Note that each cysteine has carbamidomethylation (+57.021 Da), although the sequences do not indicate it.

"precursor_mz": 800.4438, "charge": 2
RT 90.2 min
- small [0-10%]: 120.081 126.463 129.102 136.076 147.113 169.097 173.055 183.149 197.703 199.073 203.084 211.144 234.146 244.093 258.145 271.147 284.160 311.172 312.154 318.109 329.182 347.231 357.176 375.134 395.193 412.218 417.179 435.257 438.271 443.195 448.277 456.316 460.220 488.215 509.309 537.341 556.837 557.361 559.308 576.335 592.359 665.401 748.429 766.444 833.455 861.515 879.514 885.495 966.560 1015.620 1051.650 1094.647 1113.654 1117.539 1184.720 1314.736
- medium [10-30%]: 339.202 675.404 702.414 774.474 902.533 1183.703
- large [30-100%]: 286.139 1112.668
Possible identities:
1. DGLMAPLQVVQTLSK | 99%
Modifications: none
Formula: C70H122N18O22S
Error: +1.8 ppm
Backbone bonds with an ion: 13 of 14
Species: Sordaria macrospora
Observed mass: 1598.873 Da
Residues the ladder does not order: D1-G2
Annotation: y1-18 = 129.102, y1 = 147.113, internal AP = 169.097, b2 = 173.055, internal PL-28 = 183.149, internal MA = 203.084, internal PL = 211.144, y2 = 234.146, a3 = 258.145, b3 = 286.139, internal VQT-18 = 311.172, internal VQT = 329.182, internal PLQ = 339.202, y3 = 347.231, b4 = 417.179, internal PLQV = 438.271, y4 = 448.277, a5 = 460.220, b5 = 488.215, internal PLQVV = 537.341, y10(2+) = 556.837, y5-17 = 559.308, y5 = 576.335, y11(2+) = 592.359, internal PLQVVQ = 665.401, y6 = 675.404, y7 = 774.474, y8-17 = 885.495, y8 = 902.533, y9 = 1015.620, y10-18 = 1094.647, y10 = 1112.668, y11 = 1183.703, y12 = 1314.736

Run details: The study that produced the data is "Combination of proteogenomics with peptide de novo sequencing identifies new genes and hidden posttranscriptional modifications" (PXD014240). Source organism: Sordaria macrospora. Sample details: strain: R19027 (wild type); genotype: wild type; genome: PRJNA391581; material: mycelium; time: 7 days; medium: BMM liquid medium; method: trypsin digestion, pH 8. Proteolysis was carried out with trypsin.